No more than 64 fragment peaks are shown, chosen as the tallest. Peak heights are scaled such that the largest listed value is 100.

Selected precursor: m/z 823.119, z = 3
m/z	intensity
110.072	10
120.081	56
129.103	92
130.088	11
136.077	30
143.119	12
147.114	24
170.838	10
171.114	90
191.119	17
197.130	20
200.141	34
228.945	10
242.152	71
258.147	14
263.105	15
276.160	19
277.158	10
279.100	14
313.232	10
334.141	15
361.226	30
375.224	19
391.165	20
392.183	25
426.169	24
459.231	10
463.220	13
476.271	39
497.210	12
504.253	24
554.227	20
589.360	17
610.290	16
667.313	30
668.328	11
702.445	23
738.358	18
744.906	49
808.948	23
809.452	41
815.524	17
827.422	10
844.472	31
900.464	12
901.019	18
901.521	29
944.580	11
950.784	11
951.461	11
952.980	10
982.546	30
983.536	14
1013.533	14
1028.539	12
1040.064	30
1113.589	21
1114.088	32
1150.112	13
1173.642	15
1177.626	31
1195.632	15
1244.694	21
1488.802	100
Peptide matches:
  IGAFDYIAKPFANDELLLTVEK (99%)
Elemental formula: C116H179N25O34; Calculated monoisotopic mass: 2466.3046 Da; Intensity explained: 80%; Backbone bonds with an ion: 19 of 21; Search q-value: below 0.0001; Protein: Sigma-54-dependent Fis family transcriptional regulator (C3Y92_19785, A0A4P6HPX4); Residues: 95-116; Observed mass: 2466.335 Da
Peak labels: 147.114 y1 | 276.160 y2 | 375.224 y3 | 476.271 y4 | 589.360 y5 | 702.445 y6 | 815.524 y7 | 944.580 y8 | 1173.642 y10 | 1244.694 y11 | 1488.802 y13 | 744.906 y13^2+ | 808.948 y14^2+ | 844.472 y15^2+ | 901.019 y16^2+ | 982.546 y17^2+ | 1040.064 y18^2+ | 1113.589 y19^2+ | 1177.626 y21^2+ | 171.114 b2 | 242.152 b3 | 504.253 b5 | 667.313 b6 | 129.103 y1-H2O | 130.088 y1-NH3 | 258.147 y2-H2O | 143.119 a2 | 200.141 internal AK | 263.105 internal FD | 277.158 internal YI | 279.100 internal DY | 334.141 internal AFD | 391.165 internal GAFD | 392.183 internal DYI | 426.169 internal FDY | 463.220 internal DYIA | 497.210 internal AFDY | 120.081 F immonium | 136.077 Y immonium | 809.452 y14^2+ M+1 | 901.521 y16^2+ M+1 | 1114.088 y19^2+ M+1

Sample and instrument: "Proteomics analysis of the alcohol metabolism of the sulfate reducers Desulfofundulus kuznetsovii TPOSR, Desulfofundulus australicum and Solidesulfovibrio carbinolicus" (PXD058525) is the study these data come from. Experimental condition: material: cells; genotype: wild type; treatment: electron donor: methanol; dose: 20 mM; medium: sulfate basal medium with cobalt and vitamin B12; time: mid-exponential phase. The protease here was trypsin. Fragment spectra were generated by HCD and measured on Orbitrap Exploris 480.